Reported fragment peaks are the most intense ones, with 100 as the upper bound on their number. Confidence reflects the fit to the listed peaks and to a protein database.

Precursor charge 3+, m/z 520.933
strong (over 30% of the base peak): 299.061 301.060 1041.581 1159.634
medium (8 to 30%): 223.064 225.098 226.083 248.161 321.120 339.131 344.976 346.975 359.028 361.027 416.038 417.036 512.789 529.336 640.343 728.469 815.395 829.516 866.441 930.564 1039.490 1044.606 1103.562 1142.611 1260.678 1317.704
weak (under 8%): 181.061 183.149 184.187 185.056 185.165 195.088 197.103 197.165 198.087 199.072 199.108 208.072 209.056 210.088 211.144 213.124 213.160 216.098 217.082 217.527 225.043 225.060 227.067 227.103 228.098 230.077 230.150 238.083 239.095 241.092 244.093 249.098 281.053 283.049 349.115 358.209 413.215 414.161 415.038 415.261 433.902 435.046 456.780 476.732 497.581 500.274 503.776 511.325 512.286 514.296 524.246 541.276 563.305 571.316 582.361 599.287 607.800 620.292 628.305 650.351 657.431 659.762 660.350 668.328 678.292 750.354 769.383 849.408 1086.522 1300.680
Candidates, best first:
  ENGTDNTTAKPLATK [99%]
Elemental formula: C64H109N19O26 | Share of listed intensity explained: 27% | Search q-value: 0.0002 | Organism: Saccharomyces cerevisiae | Measured neutral mass: 1559.777 Da
Fragment annotation: 248.16 y2 +TK, 529.34 y5 +PLA, 657.43 y6 +K, 728.47 y7 +A, 829.52 y8 +T, 415.26 y8++, 930.56 y9 +T, 1044.61 y10 +N, 1159.63 y11 +D, 1260.68 y12 +T, 1317.70 y13 +G, 244.09 b2 +EN, 230.15 y2-H2O, 511.33 y5-H2O, 456.78 y9-H2O++, 514.30 y10-NH3++, 1142.61 y11-NH3, 571.32 y11-H2O++, 1300.68 y13-NH3, 650.35 y13-H2O++, 226.08 b2-H2O, 227.07 b2-NH3, 216.10 a2

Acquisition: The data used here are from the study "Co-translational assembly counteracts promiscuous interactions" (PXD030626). The material is from Saccharomyces cerevisiae. Strep-Tactin affinity pull-down eluates reduced (TCEP), alkylated (IAA), S-trap tryptic digestion, OASIS desalting; nano-LC C18 (50 cm) 90 min gradient, data-dependent HCD on Orbitrap Fusion Lumos. Sample conditions: material: affinity pull-down eluate. Proteolytic enzyme: trypsin. Run on Orbitrap Fusion Lumos. Fragments with a clear isotope pattern were recalculated as singly charged ions.